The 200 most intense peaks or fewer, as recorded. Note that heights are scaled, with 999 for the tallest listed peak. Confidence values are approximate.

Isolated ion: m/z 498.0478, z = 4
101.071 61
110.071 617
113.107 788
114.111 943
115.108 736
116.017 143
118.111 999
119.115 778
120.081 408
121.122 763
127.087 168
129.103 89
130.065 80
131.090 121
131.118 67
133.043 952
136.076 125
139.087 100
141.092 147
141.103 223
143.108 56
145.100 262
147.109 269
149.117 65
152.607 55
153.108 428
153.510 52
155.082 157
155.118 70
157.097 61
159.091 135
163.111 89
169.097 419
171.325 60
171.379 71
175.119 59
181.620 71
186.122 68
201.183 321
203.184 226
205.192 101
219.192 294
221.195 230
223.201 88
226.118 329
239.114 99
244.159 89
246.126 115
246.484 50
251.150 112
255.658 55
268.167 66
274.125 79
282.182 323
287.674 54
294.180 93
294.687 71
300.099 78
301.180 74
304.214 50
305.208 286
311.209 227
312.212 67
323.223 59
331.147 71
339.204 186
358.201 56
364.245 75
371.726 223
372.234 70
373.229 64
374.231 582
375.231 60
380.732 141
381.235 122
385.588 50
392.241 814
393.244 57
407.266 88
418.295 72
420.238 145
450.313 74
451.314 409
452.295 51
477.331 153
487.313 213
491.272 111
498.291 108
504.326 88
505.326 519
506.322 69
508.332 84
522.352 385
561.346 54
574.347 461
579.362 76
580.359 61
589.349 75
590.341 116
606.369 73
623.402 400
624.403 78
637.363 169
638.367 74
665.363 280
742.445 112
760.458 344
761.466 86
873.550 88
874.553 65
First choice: [iTRAQ8plex]-SLC[Carbamidomethyl]LGPALIHTAK[iTRAQ8plex] [very strong]
Elemental formula: C75[13C]14H153N23[15N]2O23S | Mass error: -4.1 ppm | Explained intensity: 57% | Cleavages seen: 9 of 12 | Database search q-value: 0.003 | Protein match: Succinate dehydrogenase cytochrome b560 subunit, mitochondrial (SDHC, A0A8C2NA24) | Observed mass: 1988.162 Da | Residues the ladder does not order: G5-L8
Fragment annotation: y1 (451.31); y2 (522.35); y3 (623.40); y4 (760.46); y4++ (380.73); y5 (873.55); y9++ (606.37); b1 (392.24); b2 (505.33); b3 (665.36); y4-H2O (742.45); y4-H2O++ (371.73); b2-H2O (487.31); a1 (364.25); a2 (477.33); a3 (637.36); int(GPA) (226.12); int(PAL) (282.18); int(LGPA) (339.20); Imm-H (110.07); Imm-C(cam) (133.04); tag ion (305.21); tag reporter (113.11); tag reporter (114.11); tag reporter (115.11); tag reporter (118.11); tag reporter (119.12); tag reporter (121.12); y4++ 13C (381.24); b1 13C (393.24); y3 13C (624.40); a3 13C (638.37); y4 13C (761.47); y5 13C (874.55)

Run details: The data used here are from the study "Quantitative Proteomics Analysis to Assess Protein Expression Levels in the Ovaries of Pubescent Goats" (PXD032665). Sample: Capra hircus. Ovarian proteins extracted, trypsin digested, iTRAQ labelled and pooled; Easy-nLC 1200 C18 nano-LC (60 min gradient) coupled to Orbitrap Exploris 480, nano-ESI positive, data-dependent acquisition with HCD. Recorded for this sample: strain: Anhui white goat; material: ovary; itraq mix: prepubertal and pubertal ovaries. Digestion: trypsin.